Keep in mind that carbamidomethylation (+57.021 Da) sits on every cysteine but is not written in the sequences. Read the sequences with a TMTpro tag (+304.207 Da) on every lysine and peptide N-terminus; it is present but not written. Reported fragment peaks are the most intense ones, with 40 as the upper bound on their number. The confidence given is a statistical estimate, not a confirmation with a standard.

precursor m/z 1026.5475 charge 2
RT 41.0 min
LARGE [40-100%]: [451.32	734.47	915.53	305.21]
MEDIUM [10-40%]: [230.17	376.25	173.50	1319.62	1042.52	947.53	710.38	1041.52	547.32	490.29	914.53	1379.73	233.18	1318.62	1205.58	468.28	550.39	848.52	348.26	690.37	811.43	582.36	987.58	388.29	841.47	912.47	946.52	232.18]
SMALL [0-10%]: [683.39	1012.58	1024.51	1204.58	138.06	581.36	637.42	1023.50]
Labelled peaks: 451.32 is y1 +K | 550.39 is y2 +V | 637.42 is y3 +S | 734.47 is y4 +P | 848.52 is y5 +N | 376.25 is b1 +A | 490.29 is b2 +N | 547.32 is b3 +G | 710.38 is b4 +Y | 811.43 is b5 +T | 912.47 is b6 +T | 1041.52 is b7 +E | 1204.58 is b8 +Y | 1318.62 is b9 +N | 1023.50 is b7-H2O | 348.26 is a1 | 305.21 is intact tag | 1024.51 is b7-H2O iso1 | 1042.52 is b7 iso1
Possible peptides:
1) ANGYTTEYNPSVK, 0.99
Modified residues: only the fixed ones; Formula: C79[13C]14H144N18[15N]4O29; Theoretical neutral mass: 2051.0821 Da; Precursor error: -0.8 ppm; Share of listed intensity explained: 57%; Bonds covered: 12 of 12; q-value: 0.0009; Observed mass: 2051.080 Da

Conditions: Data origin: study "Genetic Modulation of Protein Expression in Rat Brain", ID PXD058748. Sample organism: Rattus norvegicus. Recorded for this sample: material: whole brain. The protein sample was treated with trypsin for digestion. For these measurements the instrument was Orbitrap Fusion and fragmentation was done by HCD.